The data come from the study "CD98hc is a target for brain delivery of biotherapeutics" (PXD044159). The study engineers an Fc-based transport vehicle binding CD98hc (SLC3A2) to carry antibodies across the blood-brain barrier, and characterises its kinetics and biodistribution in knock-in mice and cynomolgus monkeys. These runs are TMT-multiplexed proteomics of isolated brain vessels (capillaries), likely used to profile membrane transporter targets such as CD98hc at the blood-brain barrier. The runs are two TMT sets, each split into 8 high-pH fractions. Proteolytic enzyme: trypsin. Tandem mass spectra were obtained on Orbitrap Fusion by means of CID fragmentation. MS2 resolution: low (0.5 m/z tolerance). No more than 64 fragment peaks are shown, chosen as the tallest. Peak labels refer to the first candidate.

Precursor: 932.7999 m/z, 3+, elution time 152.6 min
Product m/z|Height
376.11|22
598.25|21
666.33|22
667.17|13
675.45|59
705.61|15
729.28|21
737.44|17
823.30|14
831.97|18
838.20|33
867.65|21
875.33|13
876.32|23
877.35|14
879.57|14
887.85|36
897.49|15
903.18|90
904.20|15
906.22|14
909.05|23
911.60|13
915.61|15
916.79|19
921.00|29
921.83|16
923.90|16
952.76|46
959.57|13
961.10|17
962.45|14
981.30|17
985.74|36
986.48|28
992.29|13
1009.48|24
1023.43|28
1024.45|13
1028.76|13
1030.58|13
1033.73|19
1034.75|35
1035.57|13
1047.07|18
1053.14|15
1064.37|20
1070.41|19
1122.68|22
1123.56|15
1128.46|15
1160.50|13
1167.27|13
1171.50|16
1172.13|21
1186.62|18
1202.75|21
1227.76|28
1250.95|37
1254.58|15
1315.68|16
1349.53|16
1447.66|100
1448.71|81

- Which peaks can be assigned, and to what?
  729.28 is y(7), 876.32 is y(8), 1023.43 is y(9), 1447.66 is y(13), 903.18 is y(14)^2+, 952.76 is y(15)^2+, 1009.48 is y(16)^2+, 1254.58 is y(20)^2+, 992.29 is b(8), 1349.53 is b(9), 675.45 is b(9)^2+, 838.20 is b(12)^2+, 887.85 is b(13)^2+, 961.10 is b(14)^2+, 1034.75 is b(15)^2+, 1171.50 is b(18)^2+, 1227.76 is b(19)^2+, 877.35 is y(8) 13C, 1024.45 is y(9) 13C, 1448.71 is y(13) 13C

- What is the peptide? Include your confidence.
    C[+57.0215]EDC[+57.0215]QSLVK[+229.1629]PDIVFFGESLPAR - 99%